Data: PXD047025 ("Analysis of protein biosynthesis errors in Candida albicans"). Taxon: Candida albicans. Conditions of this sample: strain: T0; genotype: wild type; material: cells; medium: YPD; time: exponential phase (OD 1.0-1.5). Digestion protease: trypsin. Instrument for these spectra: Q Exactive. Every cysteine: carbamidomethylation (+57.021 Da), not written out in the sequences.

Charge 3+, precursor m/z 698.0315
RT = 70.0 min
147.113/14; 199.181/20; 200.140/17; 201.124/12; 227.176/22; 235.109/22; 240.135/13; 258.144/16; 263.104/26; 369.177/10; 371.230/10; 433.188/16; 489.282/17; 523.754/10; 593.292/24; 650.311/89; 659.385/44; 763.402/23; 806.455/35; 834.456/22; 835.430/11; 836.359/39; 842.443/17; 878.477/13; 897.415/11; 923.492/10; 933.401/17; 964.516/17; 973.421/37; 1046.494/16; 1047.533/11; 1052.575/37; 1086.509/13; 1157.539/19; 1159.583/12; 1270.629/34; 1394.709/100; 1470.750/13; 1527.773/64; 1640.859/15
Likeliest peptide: TTTGSEEQVILVALGGASSSGK (prob. 90%)
Calculated mass: 2091.0695 Da
Error: +1.5 ppm
Explained intensity: 20%
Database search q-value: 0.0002
From protein: Ribosylnicotinamide kinase (CAALFM_CR04230WA, A0A1D8PSP6)
Position in protein: 2-23
Neutral mass: 2091.073 Da
Residues whose order the peaks leave open: T1-V9, V12-A13, G16-G21
Peak annotations: y(1)+ 147.113 | y(7)+ 593.292 | y(8)+ 650.311 | y(9)+ 763.402 | b(9)+ 933.401 | b(10)+ 1046.494 | b(11)+ 1159.583
Probably mixed in: EGDIIITETGTSAFGIVQSR (3+, m/z 698.70): y(4)+ 489.282 | y(6)+ 659.385 | y(7)+ 806.455 | y(9)+ 964.516